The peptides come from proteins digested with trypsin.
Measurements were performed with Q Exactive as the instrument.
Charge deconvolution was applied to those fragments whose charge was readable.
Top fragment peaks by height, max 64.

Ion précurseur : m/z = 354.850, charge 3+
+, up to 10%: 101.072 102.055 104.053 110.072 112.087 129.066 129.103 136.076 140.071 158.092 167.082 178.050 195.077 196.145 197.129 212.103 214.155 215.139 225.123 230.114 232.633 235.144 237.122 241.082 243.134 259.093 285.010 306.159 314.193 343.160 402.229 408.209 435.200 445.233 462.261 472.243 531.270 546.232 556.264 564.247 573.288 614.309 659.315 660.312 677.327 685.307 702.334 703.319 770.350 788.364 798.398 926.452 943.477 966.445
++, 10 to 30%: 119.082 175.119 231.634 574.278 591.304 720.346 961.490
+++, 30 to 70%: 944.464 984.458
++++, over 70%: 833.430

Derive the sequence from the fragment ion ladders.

The precursor has m/z 354.850 and charge 3+, which gives a neutral mass of 1061.528 Da.

y series, C-terminal end first, starting from the mass of water plus a proton (19.018):
y1 175.119: +156.101 = R
y3 462.261: +287.142 = a gap that may be M + R, or T + W (this step gives no order)
y4 591.304: +129.043 = E
y5 720.346: +129.042 = E
y6 833.430: +113.084 = L/I
y7 961.490: +128.060 = Q
Taking the last y ion from MH+ leaves 101.05 = T

Series: b; read from: N-terminus; start: a proton (1.007):
b2 230.114: +229.107 = a gap that may be Q + T (this step gives no order)
b4 472.243: +242.129 = a gap that may be E + L/I, or K + N (this step gives no order)

Result: TQLEE[287.142]R, incomplete where a mass is shown. L = Leu or Ile.

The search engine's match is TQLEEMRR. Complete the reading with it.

287.142 Da is MR, whose residues add up to 287.142.
The peptide's calculated mass is 1061.529 Da.

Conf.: very strong
Fragment assignments: imm(Q) at 101.072 | imm(E) at 102.055 | imm(M) at 104.053 | imm(R-NH3) at 112.087 | y1-NH3 at 158.092 | y1 at 175.119 | b2-H2O at 212.103 | internal-LE-CO at 215.139 | internal-LE-H2O at 225.123 | b2 at 230.114 | y3^2+ at 231.634 | internal-EE-H2O at 241.082 | internal-LE at 243.134 | internal-EE at 259.093 | y2-NH3 at 314.193 | y3-NH3 at 445.233 | y3 at 462.261 | b4 at 472.243 | internal-EEMR at 546.232 | y4-H2O at 573.288 | y4-NH3 at 574.278 | y4 at 591.304 | y5-H2O at 702.334 | y5-NH3 at 703.319 | y5 at 720.346 | y6 at 833.430 | y7-H2O at 943.477 | y7-NH3 at 944.464 | y7 at 961.490